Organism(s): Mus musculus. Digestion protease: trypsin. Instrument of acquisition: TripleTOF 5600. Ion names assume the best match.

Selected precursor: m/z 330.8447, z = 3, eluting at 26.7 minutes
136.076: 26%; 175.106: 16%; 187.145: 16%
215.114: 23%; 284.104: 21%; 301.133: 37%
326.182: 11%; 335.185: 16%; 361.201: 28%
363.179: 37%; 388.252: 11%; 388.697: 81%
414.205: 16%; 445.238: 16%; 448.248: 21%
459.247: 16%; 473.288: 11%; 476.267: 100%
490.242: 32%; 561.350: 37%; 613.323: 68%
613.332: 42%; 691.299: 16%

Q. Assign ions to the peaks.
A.
y3: 363.179
y4: 476.267
y5: 613.323
y6^2: 388.697
y7^2: 445.238
y4-NH3: 459.247
a2: 187.145
Y immonium: 136.076

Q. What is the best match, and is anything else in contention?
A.
1. TLYHLGMR	very high

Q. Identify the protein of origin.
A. Dipeptidase 1 (Dpep1, P31428), residues 155 to 162.